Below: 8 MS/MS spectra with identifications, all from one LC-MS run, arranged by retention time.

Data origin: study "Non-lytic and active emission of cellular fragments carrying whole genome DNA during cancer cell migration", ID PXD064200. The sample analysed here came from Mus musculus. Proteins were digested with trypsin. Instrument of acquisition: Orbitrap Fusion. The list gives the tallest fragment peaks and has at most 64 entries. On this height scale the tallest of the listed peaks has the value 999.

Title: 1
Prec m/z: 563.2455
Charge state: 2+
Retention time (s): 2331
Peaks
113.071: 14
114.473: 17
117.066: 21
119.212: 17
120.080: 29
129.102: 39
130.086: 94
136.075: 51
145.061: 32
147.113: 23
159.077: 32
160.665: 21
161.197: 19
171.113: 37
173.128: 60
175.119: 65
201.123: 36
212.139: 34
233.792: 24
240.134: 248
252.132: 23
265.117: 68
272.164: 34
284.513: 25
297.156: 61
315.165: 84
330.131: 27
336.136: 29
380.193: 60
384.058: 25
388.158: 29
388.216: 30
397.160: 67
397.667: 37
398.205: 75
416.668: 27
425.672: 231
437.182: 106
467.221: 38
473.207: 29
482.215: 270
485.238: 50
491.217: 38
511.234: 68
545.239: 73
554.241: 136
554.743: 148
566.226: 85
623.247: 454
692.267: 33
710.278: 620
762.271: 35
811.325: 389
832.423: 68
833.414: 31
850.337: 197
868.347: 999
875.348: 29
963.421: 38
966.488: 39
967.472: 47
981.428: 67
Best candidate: GSLGTSGETC[Carboxymethyl]R
Match confidence: 0.99
Marked peaks: a2 (117.066) | b2 (145.061) | internal GT (159.077) | internal LG (171.113) | internal SL-CO (173.128) | y1 (175.119) | internal SL (201.123) | b3-H2O (240.134) | b4-H2O (297.156) | b4 (315.165) | y2 (336.136) | y7-H2O 2+ (397.160) | b5-H2O (398.205) | y8-H2O 2+ (425.672) | y3 (437.182) | y9-H2O 2+ (482.215) | b6-H2O (485.238) | y9 2+ (491.217) | prec-H2O 2+ (554.241) | prec-H2O 2+ iso1 (554.743) | y4 (566.226) | y5 (623.247) | y6-H2O (692.267) | y6 (710.278) | y7 (811.325) | y8-H2O (850.337) | y8 (868.347) | y9-H2O (963.421) | y9 (981.428)

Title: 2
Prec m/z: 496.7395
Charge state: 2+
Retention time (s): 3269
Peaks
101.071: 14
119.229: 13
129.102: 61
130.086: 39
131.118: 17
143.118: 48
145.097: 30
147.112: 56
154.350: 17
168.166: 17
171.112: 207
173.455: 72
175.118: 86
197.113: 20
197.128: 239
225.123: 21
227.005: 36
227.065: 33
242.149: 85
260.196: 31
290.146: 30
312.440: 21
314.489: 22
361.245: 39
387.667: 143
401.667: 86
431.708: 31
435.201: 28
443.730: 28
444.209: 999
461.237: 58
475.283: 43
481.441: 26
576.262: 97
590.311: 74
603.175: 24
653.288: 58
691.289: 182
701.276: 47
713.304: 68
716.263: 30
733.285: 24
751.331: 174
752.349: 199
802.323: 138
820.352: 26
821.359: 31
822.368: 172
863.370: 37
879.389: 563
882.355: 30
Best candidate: LGAC[Carboxymethyl]NDTLK
Match confidence: 0.99
Marked peaks: y1-H2O (129.102) | y1-NH3 (130.086) | a2 (143.118) | y1 (147.112) | b2 (171.112) | b3 (242.149) | y2 (260.196) | y3 (361.245) | internal NDTL (444.209) | y5 (590.311) | b7-NH3 (716.263) | b7 (733.285) | y6 (751.331) | y7 (822.368) | y8 (879.389)

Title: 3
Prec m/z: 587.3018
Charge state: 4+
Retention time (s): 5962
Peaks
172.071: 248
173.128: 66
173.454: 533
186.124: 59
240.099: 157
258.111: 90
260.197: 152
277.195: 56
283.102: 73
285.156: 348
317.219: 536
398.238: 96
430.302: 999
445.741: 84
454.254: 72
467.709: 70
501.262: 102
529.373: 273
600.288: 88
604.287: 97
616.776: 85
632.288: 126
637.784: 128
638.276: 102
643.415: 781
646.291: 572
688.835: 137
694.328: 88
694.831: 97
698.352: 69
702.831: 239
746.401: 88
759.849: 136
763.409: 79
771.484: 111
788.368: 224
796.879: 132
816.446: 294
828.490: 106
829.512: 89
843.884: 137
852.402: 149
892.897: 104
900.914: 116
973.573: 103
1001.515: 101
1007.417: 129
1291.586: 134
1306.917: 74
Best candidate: NGLLTDHHIC[Carboxymethyl]EINGQNVIGLK
Match confidence: 0.99
Marked peaks: b2 (172.071) | y2 (260.197) | b3 (285.156) | y3 (317.219) | b4 (398.238) | y4 (430.302) | b9 2+ (501.262) | y5 (529.373) | b11-NH3 2+ (637.784) | y6 (643.415) | b11 2+ (646.291) | b12-NH3 2+ (694.328) | b12-NH3 2+ iso1 (694.831) | b12 2+ (702.831) | b13 2+ (759.849) | y7 (771.484) | b14 2+ (788.368) | y8 (828.490) | b15-NH3 2+ (843.884) | b15 2+ (852.402) | b16-NH3 2+ (900.914) | b9 (1001.515) | b11 (1291.586)

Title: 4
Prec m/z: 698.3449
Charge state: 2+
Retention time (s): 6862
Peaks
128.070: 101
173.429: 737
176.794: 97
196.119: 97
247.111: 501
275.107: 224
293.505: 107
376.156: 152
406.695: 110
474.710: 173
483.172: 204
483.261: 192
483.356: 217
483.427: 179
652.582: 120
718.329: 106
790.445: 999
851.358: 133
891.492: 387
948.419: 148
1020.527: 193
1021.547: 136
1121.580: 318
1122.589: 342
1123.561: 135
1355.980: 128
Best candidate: C[Carboxymethyl]LTETPIEYLR
Match confidence: 0.90
Marked peaks: a2 (247.111) | b2 (275.107) | b3 (376.156) | y6 (790.445) | y7 (891.492) | y8 (1020.527) | y9 (1121.580) | y9 iso1 (1122.589)

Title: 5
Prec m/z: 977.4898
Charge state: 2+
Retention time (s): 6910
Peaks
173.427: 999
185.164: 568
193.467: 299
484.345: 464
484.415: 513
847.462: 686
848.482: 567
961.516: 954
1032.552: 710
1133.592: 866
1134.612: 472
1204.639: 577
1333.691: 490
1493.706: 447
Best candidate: VIFTC[Carboxymethyl]QATANPEILGYR
Match confidence: 0.90
Marked peaks: a2 (185.164) | y7 (847.462) | y8 (961.516) | y9 (1032.552) | y10 (1133.592) | y11 (1204.639) | y13 (1493.706)

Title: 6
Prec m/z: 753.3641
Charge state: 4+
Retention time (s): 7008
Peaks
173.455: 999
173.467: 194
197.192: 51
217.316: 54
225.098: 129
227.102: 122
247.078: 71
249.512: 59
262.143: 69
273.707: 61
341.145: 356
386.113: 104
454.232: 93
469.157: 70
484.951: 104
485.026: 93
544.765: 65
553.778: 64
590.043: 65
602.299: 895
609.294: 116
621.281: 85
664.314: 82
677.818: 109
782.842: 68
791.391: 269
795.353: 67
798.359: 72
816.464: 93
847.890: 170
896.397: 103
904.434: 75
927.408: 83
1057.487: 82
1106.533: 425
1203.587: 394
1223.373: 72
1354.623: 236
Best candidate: SHC[Carboxymethyl]IAEVEKDAIPENLPPLTADFAEDK
Match confidence: 0.90
Marked peaks: b2 (225.098) | internal PE (227.102) | y2 (262.143) | internal PEN (341.145) | b3 (386.113) | internal IPEN (454.232) | y10-H2O 2+ (544.765) | y10 2+ (553.778) | y11 2+ (602.299) | y5 (609.294) | b11 2+ (621.281) | b12 2+ (677.818) | y7 (795.353) | b7 (798.359) | b15 2+ (847.890) | y8 (896.397) | b16 2+ (904.434) | y10 (1106.533) | y11 (1203.587) | b12 (1354.623)

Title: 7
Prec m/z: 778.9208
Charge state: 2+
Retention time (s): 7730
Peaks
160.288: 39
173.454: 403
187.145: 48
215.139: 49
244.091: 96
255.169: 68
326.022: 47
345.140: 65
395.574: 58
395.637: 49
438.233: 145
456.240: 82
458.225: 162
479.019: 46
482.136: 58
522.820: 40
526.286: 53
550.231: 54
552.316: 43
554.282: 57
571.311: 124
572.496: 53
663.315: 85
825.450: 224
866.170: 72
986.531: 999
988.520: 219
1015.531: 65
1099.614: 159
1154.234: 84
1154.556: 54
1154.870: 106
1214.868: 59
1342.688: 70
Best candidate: LTDQLPLIIVC[Carboxymethyl]DR
Match confidence: 0.90
Marked peaks: a2 (187.145) | b2 (215.139) | internal DQ (244.091) | internal TDQ (345.140) | b4 (458.225) | y4 (550.231) | b5-NH3 (554.282) | b5 (571.311) | y5 (663.315) | y8 (986.531) | y9 (1099.614) | y11 (1342.688)

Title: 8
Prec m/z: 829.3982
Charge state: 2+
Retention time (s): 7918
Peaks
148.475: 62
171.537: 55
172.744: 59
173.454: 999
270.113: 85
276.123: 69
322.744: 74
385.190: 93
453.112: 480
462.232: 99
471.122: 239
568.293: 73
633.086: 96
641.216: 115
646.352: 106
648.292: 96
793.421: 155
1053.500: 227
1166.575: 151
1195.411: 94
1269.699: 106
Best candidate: TGEGFLC[Carboxymethyl]VFAINNSK
Match confidence: 0.90
Marked peaks: b3-H2O (270.113) | y4 (462.232) | y6 (646.352) | y7 (793.421) | y9 (1053.500) | y10 (1166.575)